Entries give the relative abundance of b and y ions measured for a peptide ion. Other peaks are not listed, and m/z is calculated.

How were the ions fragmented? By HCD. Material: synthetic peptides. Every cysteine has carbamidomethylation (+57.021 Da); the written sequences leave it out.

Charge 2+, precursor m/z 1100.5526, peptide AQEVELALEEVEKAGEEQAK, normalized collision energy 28
pk 147.11 10.2 <y1>
pk 200.10 52.1 <b2>
pk 218.15 23.5 <y2>
pk 329.15 72.6 <b3>
pk 346.21 26.3 <y3>
pk 428.21 44.0 <b4>
pk 475.25 38.9 <y4>
pk 557.26 49.7 <b5>
pk 661.32 78.8 <y6>
pk 670.34 57.8 <b6>
pk 732.35 72.0 <y7>
pk 741.38 91.6 <b7>
pk 822.43 39.1 <y15^2>
pk 854.46 51.5 <b8>
pk 860.45 72.5 <y8>
pk 886.95 32.4 <y16^2>
pk 936.48 28.8 <y17^2>
pk 983.50 41.8 <b9>
pk 989.49 82.0 <y9>
pk 1001.00 55.6 <y18^2>
pk 1027.50 11.6 <b19^2>
pk 1088.56 44.0 <y10>
pk 1112.55 35.2 <b10>
pk 1211.62 25.2 <b11>
pk 1217.60 73.4 <y11>
pk 1340.66 14.2 <b12>
pk 1346.64 94.2 <y12>
pk 1459.73 100.0 <y13>
pk 1530.76 66.7 <y14>
pk 1539.79 11.5 <b14>
pk 1772.89 10.2 <y16>

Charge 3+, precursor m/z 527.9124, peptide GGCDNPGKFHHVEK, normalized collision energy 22
pk 115.05 15.0 <b2>
pk 147.11 24.7 <y1>
pk 256.64 5.1 <y4^2>
pk 275.08 27.0 <b3>
pk 276.16 5.7 <y2>
pk 325.17 5.1 <y5^2>
pk 390.11 12.7 <b4>
pk 398.71 4.7 <y6^2>
pk 504.15 7.8 <b5>
pk 512.28 14.8 <y4>
pk 535.73 16.9 <b10^2>
pk 539.79 49.5 <y9^2>
pk 596.81 40.9 <y10^2>
pk 604.26 7.0 <b11^2>
pk 649.34 5.9 <y5>
pk 653.79 16.1 <b12^2>
pk 654.33 100.0 <y11^2>
pk 718.31 76.7 <b13^2>
pk 734.34 65.0 <y12^2>
pk 796.41 6.2 <y6>
pk 933.39 3.7 <b9>

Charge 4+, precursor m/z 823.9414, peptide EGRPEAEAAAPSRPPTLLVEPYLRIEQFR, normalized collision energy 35
pk 175.12 15.1 <y1>
pk 187.07 0.7 <b2>
pk 322.19 1.6 <y2>
pk 343.17 23.6 <b3>
pk 385.18 1.3 <b7^2>
pk 420.70 4.6 <b8^2>
pk 450.25 8.0 <y3>
pk 456.21 2.9 <b9^2>
pk 481.28 1.6 <y7^2>
pk 491.73 2.0 <b10^2>
pk 569.27 6.6 <b5>
pk 579.29 2.8 <y4>
pk 611.34 100.0 <y9^2>
pk 625.36 1.0 <y15^3>
pk 640.30 2.6 <b6>
pk 657.71 9.2 <y16^3>
pk 661.83 30.1 <b13^2>
pk 692.37 6.0 <y5>
pk 710.35 1.0 <b14^2>
pk 725.40 2.3 <y11^2>
pk 769.35 7.6 <b7>
pk 771.10 4.6 <y19^3>
pk 781.94 2.4 <y12^2>
pk 794.78 3.6 <y20^3>
pk 818.46 6.1 <y21^3>
pk 838.48 3.5 <y13^2>
pk 840.38 5.3 <b8>
pk 842.14 12.3 <y22^3>
pk 865.94 12.1 <b17^2>
pk 867.80 2.4 <b24^3>
pk 885.15 4.1 <y23^3>
pk 889.00 1.4 <y14^2>
pk 908.83 7.1 <y24^3>
pk 911.42 6.3 <b9>
pk 922.49 10.9 <b18^2>
pk 937.53 7.2 <y15^2>
pk 948.51 4.1 <b26^3>
pk 951.85 1.9 <y25^3>
pk 972.02 7.8 <b19^2>
pk 982.46 12.8 <b10>
pk 984.20 24.3 <y26^3>
pk 986.06 34.5 <y16^2>
pk 991.19 2.7 <b27^3>
pk 1036.54 35.7 <b20^2>
pk 1166.60 1.8 <b22^2>
pk 1221.67 1.3 <y9>

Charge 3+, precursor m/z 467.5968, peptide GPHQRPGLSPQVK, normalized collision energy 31
pk 147.11 51.1 <y1>
pk 155.08 19.4 <b2>
pk 246.18 17.7 <y2>
pk 288.65 10.6 <b5^2>
pk 292.14 15.2 <b3>
pk 413.25 6.0 <y8^2>
pk 420.20 5.4 <b4>
pk 422.23 12.5 <b8^2>
pk 465.75 34.5 <b9^2>
pk 471.29 12.2 <y4>
pk 491.30 15.4 <y9^2>
pk 514.28 8.9 <b10^2>
pk 555.32 75.8 <y10^2>
pk 558.32 8.9 <y5>
pk 576.30 7.5 <b5>
pk 578.30 71.3 <b11^2>
pk 623.85 100.0 <y11^2>
pk 627.84 12.5 <b12^2>
pk 825.48 10.7 <y8>
pk 843.46 3.9 <b8>
pk 930.49 6.1 <b9>
pk 1155.60 4.8 <b11>

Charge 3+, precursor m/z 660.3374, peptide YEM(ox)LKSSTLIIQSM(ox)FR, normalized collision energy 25
pk 175.12 2.4 <y1>
pk 293.11 4.9 <b2>
pk 322.19 6.8 <y2>
pk 342.66 12.8 <y5^2>
pk 399.20 27.6 <y6^2>
pk 440.15 2.3 <b3>
pk 455.74 8.1 <y7^2>
pk 469.22 7.2 <y3>
pk 478.72 2.9 <b8^2>
pk 535.27 26.0 <b9^2>
pk 553.23 5.2 <b4>
pk 556.25 60.4 <y4>
pk 591.81 38.7 <b10^2>
pk 648.35 11.5 <b11^2>
pk 681.33 5.5 <b5>
pk 684.31 100.0 <y5>
pk 712.38 2.9 <b12^2>
pk 755.89 2.3 <b13^2>
pk 797.40 80.3 <y6>
pk 843.95 8.0 <y14^2>
pk 908.47 2.0 <y15^2>
pk 910.48 19.7 <y7>
pk 956.44 13.2 <b8>
pk 1069.52 60.2 <b9>
pk 1182.61 42.0 <b10>
pk 1295.69 4.8 <b11>

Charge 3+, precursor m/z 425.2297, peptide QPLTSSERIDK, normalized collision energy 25
pk 147.11 9.7 <y1>
pk 226.12 1.5 <b2>
pk 262.14 2.8 <y2>
pk 266.17 2.2 <y4^2>
pk 330.69 1.4 <y5^2>
pk 374.20 12.4 <y6^2>
pk 375.22 1.3 <y3>
pk 417.72 68.1 <y7^2>
pk 450.23 2.9 <b8^2>
pk 468.24 100.0 <y8^2>
pk 506.77 3.2 <b9^2>
pk 524.79 54.7 <y9^2>
pk 527.28 0.9 <b5>
pk 531.32 2.1 <y4>
pk 564.29 62.7 <b10^2>
pk 573.31 3.1 <y10^2>
pk 660.37 2.4 <y5>
pk 747.40 5.7 <y6>
pk 834.43 8.0 <y7>
pk 935.48 2.5 <y8>

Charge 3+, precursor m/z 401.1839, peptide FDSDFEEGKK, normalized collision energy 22
pk 147.11 4.8 <y1>
pk 166.62 0.9 <y3^2>
pk 231.14 1.6 <y4^2>
pk 263.10 18.1 <b2>
pk 275.21 0.8 <y2>
pk 295.66 1.1 <y5^2>
pk 332.23 6.7 <y3>
pk 350.13 2.6 <b3>
pk 369.20 14.3 <y6^2>
pk 426.71 7.6 <y7^2>
pk 461.27 12.1 <y4>
pk 465.16 8.5 <b4>
pk 470.22 81.2 <y8^2>
pk 527.74 100.0 <y9^2>
pk 590.31 8.0 <y5>
pk 612.23 3.7 <b5>
pk 737.38 7.9 <y6>
pk 741.27 0.7 <b6>
pk 852.41 4.6 <y7>

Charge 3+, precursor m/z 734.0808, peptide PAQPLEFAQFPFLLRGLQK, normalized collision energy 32
pk 147.11 5.3 <y1>
pk 169.10 19.9 <b2>
pk 275.17 2.9 <y2>
pk 297.16 57.0 <b3>
pk 445.28 3.1 <y4>
pk 536.34 25.4 <y9^2>
pk 601.38 3.8 <y5>
pk 609.87 7.0 <y10^2>
pk 636.34 10.3 <b6>
pk 673.90 4.2 <y11^2>
pk 709.42 9.6 <y12^2>
pk 714.46 4.1 <y6>
pk 782.95 11.0 <y13^2>
pk 827.55 4.1 <y7>
pk 847.47 9.9 <y14^2>
pk 854.44 4.3 <b8>
pk 904.02 6.5 <y15^2>
pk 952.54 100.0 <y16^2>
pk 982.50 7.5 <b9>
pk 1016.57 5.4 <y17^2>
pk 1052.09 5.0 <y18^2>
pk 1071.67 47.4 <y9>
pk 1129.57 3.4 <b10>
pk 1218.74 12.0 <y10>
pk 1346.79 6.7 <y11>

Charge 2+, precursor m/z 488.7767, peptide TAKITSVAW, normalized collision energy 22
pk 173.09 3.2 <b2>
pk 205.10 100.0 <y1>
pk 276.13 36.5 <y2>
pk 351.21 2.3 <b7^2>
pk 386.73 4.8 <b8^2>
pk 462.23 2.0 <y4>
pk 515.32 4.4 <b5>
pk 563.28 1.8 <y5>
pk 602.35 2.5 <b6>
pk 701.42 28.2 <b7>
pk 772.46 57.7 <b8>
pk 804.46 7.3 <y7>

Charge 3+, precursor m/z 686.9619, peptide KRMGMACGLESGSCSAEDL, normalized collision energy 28
pk 132.10 73.0 <y1>
pk 247.13 79.1 <y2>
pk 376.17 7.9 <y3>
pk 534.24 5.7 <y5>
pk 567.76 11.1 <b10^2>
pk 639.79 16.7 <b12^2>
pk 683.31 27.4 <b13^2>
pk 763.32 23.3 <b14^2>
pk 806.84 35.7 <b15^2>
pk 842.36 57.7 <b16^2>
pk 906.88 87.4 <b17^2>
pk 964.39 100.0 <b18^2>
pk 1005.48 6.9 <b9>
pk 1134.52 9.4 <b10>